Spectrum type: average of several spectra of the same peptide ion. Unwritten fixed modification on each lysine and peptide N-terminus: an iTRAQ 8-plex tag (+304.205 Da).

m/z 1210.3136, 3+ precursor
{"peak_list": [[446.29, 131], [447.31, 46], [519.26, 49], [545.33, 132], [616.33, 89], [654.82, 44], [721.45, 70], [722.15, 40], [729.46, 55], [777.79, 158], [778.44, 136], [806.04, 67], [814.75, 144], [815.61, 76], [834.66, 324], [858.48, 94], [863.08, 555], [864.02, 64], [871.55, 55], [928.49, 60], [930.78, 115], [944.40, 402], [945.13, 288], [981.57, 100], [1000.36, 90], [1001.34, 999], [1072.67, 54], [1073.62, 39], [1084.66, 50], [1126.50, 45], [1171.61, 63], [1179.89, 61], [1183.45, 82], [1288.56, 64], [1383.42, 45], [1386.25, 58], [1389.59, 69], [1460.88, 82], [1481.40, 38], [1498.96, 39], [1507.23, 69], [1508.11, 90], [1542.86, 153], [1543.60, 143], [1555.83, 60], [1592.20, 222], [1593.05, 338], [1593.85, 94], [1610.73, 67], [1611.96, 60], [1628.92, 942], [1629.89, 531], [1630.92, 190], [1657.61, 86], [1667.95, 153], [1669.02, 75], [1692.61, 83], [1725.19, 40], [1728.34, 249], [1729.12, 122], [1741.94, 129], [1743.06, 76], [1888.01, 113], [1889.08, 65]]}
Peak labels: y4 (446.29), y5 +V (545.33), y6 +A (616.33), y7 +L (729.46), y8 +E (858.48), y10 +DV (1072.67), y12 +SE (1288.56), y13 +T (1389.59), y14 +A (1460.88), y16 +PA (1628.92), y17 +I (1741.94), y17++ (871.55), y19++ +GY (981.57), y30++ (1555.83), b2 +TL (519.26), b6 (928.49), b11++ (721.45), b13 +II (1667.95), b13++ (834.66), b14 +G (1725.19), b16++ +YI (1001.34), b24++ (1386.25), b27++ +ELA (1542.86), b28++ +V (1592.20), b30++ +EA (1692.61), b31++ +A (1728.34), y16-H2O++ (806.04), b9-H2O (1179.89), y16++ or b5 (814.75), b15 or y18-NH3 (1888.01), y4 M+1 (447.31), y10 M+1 (1073.62), y16 M+1 (1629.89), b13 M+1 (1669.02), y17 M+1 (1743.06)
Best candidate: TLPVVNPATEDIIGYIPAATSEDVELAVEAAR, 0.99
Modified residues: only the fixed ones; Molecular formula: C154[13C]7H262N39[15N]O54; Intensity explained: 61%; Bond coverage: 18 of 31; From protein: Aminoaldehyde dehydrogenase ALDH10A9, peroxisomal (ALDH10A9, Q9STS1); Species: Arabidopsis thaliana; Order not shown by the fragments: T1-L2, P3-N6, P7-D11, P17-A18, S21-E22, D23-V24, E29-A30

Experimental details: Source species: Arabidopsis thaliana. The method of fragmentation was CID. Fragment tolerance: 0.5 m/z.